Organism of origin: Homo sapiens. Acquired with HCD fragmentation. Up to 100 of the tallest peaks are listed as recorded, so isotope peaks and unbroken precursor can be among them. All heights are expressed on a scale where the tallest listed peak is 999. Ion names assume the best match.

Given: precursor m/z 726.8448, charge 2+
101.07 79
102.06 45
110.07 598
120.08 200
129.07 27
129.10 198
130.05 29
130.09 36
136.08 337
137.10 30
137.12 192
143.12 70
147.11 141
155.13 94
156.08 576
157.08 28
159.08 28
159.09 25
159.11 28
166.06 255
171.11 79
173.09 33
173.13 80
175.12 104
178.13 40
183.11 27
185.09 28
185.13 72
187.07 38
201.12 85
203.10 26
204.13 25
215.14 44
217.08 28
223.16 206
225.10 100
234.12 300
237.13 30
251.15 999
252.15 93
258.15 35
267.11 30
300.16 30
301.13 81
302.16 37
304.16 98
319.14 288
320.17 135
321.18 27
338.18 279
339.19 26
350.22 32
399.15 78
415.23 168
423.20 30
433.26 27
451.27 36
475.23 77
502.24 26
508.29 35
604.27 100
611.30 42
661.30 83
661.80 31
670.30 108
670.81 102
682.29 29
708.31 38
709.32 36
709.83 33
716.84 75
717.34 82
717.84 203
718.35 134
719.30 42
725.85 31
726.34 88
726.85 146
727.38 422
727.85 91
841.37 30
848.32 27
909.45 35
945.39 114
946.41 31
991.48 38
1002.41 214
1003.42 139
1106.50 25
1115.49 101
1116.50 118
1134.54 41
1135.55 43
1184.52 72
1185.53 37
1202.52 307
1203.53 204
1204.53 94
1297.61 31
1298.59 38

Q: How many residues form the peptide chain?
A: Its length is 13 residues.

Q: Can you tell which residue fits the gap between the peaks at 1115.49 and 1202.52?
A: A gap of 87.03 fits serine (S), residue mass 87.03.

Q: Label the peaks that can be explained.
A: {"156.08": "y1", "319.14": "y2", "475.23": "y4", "604.27": "y5", "719.30": "y6", "945.39": "y8", "1002.41": "y9", "1115.49": "y10", "1202.52": "y11", "670.30": "y12 2+", "251.15": "b2", "338.18": "b3", "451.27": "b4", "508.29": "b5", "1134.54": "b11", "1297.61": "b12", "301.13": "y2-H2O", "1184.52": "y11-H2O", "661.30": "y12-H2O 2+", "320.17": "b3-H2O", "433.26": "b4-H2O", "223.16": "a2", "717.84": "prec-H2O 2+", "143.12": "internal-LG-CO", "159.08": "internal-EG-CO", "171.11": "internal-LG", "173.13": "internal-SL-CO", "183.11": "internal-SL-H2O", "187.07": "internal-EG", "201.12": "internal-SL", "225.10": "internal-HS", "258.15": "internal-SLG", "399.15": "internal-GPED", "102.06": "immonium E", "110.07": "immonium H", "136.08": "immonium Y", "157.08": "y1 iso1", "252.15": "b2 iso1", "321.18": "b3-H2O iso1", "339.19": "b3 iso1", "661.80": "y12-H2O 2+ iso1", "670.81": "y12 2+ iso1", "1003.42": "y9 iso1", "1116.50": "y10 iso1", "1135.55": "b11 iso1", "1203.53": "y11 iso1", "1204.53": "y11 iso2"}

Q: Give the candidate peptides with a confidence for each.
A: LHSLGPEDEGVYH
Posterior probability: 99%

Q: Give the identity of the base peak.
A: Peak m/z 251.15 -> b2: the first 2 residues (LH), charge 1+.

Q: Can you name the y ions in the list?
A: y1, y2, y4, y5, y6, y8, y9, y10, y11 and y12.